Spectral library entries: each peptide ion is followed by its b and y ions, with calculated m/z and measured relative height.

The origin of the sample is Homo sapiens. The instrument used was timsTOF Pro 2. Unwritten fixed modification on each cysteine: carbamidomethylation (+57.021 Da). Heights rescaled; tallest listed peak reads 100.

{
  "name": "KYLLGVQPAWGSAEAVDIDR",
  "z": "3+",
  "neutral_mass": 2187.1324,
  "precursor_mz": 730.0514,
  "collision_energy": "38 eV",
  "masses": [290.146, 401.745, 403.230, 405.250, 450.271, 518.257, 518.334, 575.355, 607.340, 617.325, 650.856, 674.424, 688.362, 693.836, 802.482, 817.405, 888.442, 970.572, 975.474, 1032.496, 1156.651, 1213.673, 1218.575, 1300.705, 1386.665, 1500.785],
  "heights": [34.5, 13.3, 34.5, 26.7, 6.1, 60.0, 46.7, 13.9, 7.3, 100.0, 21.8, 8.5, 43.0, 49.1, 50.3, 41.2, 39.4, 32.1, 15.8, 17.6, 20.6, 26.7, 15.8, 6.7, 20.0, 14.6],
  "ion": ["y_2", "b_7²⁺", "y_3", "b_3", "b_8²⁺", "y_4", "b_4", "b_5", "b_11²⁺", "y_5", "b_12²⁺", "b_6", "y_6", "y_13²⁺", "b_7", "y_7", "y_8", "b_9", "y_9", "y_10", "b_10", "b_11", "y_11", "b_12", "y_13", "b_14"]
}

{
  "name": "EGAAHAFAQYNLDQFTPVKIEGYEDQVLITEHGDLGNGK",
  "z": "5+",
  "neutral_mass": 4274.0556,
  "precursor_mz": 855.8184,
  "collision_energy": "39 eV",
  "masses": [258.108, 375.199, 442.206, 466.204, 488.283, 514.244, 523.738, 537.242, 570.786, 580.760, 603.310, 627.328, 637.302, 660.331, 676.862, 684.310, 740.891, 755.347, 797.390, 798.405, 883.406, 926.433, 972.969, 1027.480, 1037.490, 1046.469, 1094.032, 1140.564, 1158.079, 1160.512, 1253.648, 1256.140, 1273.596, 1388.623, 1480.775, 1558.283],
  "heights": [32.4, 9.6, 57.0, 40.4, 29.8, 57.0, 9.6, 35.1, 41.2, 44.7, 36.8, 57.9, 43.0, 20.2, 53.5, 9.6, 18.4, 34.2, 100.0, 63.1, 34.2, 8.8, 77.2, 25.4, 33.3, 38.6, 8.8, 10.5, 59.7, 43.8, 26.3, 22.8, 8.8, 23.7, 11.4, 47.4],
  "ion": ["b_3", "y_4", "b_9²⁺", "b_5", "y_5", "y_10²⁺", "b_10²⁺", "b_6", "y_11²⁺", "b_11²⁺", "y_6", "y_12²⁺", "b_12²⁺", "y_7", "y_13²⁺", "b_7", "y_14²⁺", "b_8", "y_8", "y_15²⁺", "b_9", "y_9", "y_18²⁺", "y_10", "y_19²⁺", "b_10", "y_20²⁺", "y_11", "y_21²⁺", "b_11", "y_12", "y_23²⁺", "b_12", "b_13", "y_14", "y_28²⁺"]
}

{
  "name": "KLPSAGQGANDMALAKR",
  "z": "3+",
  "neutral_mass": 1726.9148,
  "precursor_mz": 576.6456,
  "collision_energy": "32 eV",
  "masses": [374.251, 487.335, 497.308, 554.330, 558.372, 810.447, 918.483, 989.520, 1046.541, 1231.621, 1302.658],
  "heights": [80.0, 20.0, 76.4, 94.5, 47.3, 67.3, 38.2, 100.0, 70.9, 76.4, 43.6],
  "ion": ["y_3", "y_4", "b_5", "b_6", "y_5", "b_9", "y_8", "y_9", "y_10", "y_12", "y_13"]
}

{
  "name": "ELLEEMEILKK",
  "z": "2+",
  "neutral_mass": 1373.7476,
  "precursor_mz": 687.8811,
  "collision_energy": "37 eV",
  "masses": [243.134, 275.208, 388.292, 485.261, 501.376, 630.419, 745.344, 761.459, 874.386, 890.502, 987.470, 1019.544, 1132.628, 1245.712],
  "heights": [75.0, 23.1, 67.3, 27.9, 84.6, 54.8, 86.5, 22.1, 9.6, 100.0, 49.0, 20.2, 79.8, 38.5],
  "ion": ["b_2", "y_2", "y_3", "b_4", "y_4", "y_5", "b_6", "y_6", "b_7", "y_7", "b_8", "y_8", "y_9", "y_10"]
}